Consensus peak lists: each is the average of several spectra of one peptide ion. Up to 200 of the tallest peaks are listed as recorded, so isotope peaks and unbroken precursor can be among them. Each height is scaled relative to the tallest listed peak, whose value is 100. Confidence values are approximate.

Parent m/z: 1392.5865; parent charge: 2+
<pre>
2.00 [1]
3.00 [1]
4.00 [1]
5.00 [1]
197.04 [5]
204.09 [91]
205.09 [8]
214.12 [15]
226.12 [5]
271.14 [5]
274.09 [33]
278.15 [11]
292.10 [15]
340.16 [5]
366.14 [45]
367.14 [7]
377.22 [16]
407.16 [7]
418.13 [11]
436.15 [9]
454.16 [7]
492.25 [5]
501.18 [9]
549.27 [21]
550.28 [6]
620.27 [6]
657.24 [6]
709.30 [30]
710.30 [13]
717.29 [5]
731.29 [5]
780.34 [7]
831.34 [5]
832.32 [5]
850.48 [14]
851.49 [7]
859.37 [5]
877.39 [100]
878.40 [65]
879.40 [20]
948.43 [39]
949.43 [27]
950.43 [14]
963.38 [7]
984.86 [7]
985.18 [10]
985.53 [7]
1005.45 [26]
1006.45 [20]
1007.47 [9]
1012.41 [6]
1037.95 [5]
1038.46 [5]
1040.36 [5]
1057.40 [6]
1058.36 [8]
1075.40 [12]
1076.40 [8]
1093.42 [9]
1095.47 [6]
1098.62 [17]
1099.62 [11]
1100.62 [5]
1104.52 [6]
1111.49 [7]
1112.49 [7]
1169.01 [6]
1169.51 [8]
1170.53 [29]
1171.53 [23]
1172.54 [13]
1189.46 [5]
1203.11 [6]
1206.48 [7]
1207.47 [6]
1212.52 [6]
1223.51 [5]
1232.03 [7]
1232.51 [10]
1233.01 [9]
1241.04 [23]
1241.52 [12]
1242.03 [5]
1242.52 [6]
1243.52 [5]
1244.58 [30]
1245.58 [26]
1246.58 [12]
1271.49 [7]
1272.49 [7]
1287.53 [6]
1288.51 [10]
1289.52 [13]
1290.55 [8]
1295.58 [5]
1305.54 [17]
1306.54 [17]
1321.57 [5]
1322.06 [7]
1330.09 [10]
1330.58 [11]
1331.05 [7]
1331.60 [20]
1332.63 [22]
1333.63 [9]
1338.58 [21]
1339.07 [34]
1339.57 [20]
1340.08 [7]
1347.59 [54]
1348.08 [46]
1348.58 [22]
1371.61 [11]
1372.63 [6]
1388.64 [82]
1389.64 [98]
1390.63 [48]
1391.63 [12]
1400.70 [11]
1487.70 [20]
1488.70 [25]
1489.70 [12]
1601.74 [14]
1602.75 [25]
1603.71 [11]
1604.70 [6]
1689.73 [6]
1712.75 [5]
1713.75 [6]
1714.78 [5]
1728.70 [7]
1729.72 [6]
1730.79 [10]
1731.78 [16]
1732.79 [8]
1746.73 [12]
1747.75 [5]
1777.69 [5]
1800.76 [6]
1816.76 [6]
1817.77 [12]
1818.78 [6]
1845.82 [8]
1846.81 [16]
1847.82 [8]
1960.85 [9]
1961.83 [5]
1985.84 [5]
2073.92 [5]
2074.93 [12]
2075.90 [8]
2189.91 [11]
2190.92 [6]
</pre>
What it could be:
1. NVGSFDNNDENVGSGM[Carbamyl]VGAPAC[Carbamidomethyl]GDVMK, probability 99%
Chemical formula: C111H174N34O44S3
Share of listed intensity explained: 29%
Bonds covered: 16 of 26
Protein: Iron-sulfur cluster assembly scaffold protein IscU (iscU, P0ACD4)
Protein positions: 16-42
Taxon: Escherichia coli
Order not fixed by the main ion series: N1-V2, S4-D6, N7-D9, E10-N11, G13-M16, M26-K27
Annotation: 278.15 (y2), 377.22 (y3), 492.25 (y4), 549.27 (y5), 709.30 (y6), 780.34 (y7), 877.39 (y8), 948.43 (y9), 1005.45 (y10), 1104.52 (y11), 214.12 (b2), 271.14 (b3), 620.27 (b6), 963.38 (b9), 1206.48 (b11), 1305.54 (b12), 2075.90 (b21), 859.37 (y8-H2O), 340.16 (b4-H2O), 717.29 (b7-NH3), 831.34 (b8-NH3), 1075.40 (b10-NH3), 1189.46 (b11-NH3), 1287.53 (b12-H2O), 1288.51 (b12-NH3), 226.12 (int(GAP)), 407.16 (int(GSFD)), 501.18 (int(PAC[Carbamidomethyl]GD)), 550.28 (y5 iso1), 710.30 (y6 iso1), 878.40 (y8 iso1), 879.40 (y8 iso2), 949.43 (y9 iso1), 950.43 (y9 iso2), 1006.45 (y10 iso1), 1007.47 (y10 iso2), 1076.40 (b10-NH3 iso1), 1207.47 (b11 iso1), 1289.52 (b12-NH3 iso1), 1306.54 (b12 iso1)

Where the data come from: Sample source (organism): Escherichia coli. Note that fragmentation was by HCD.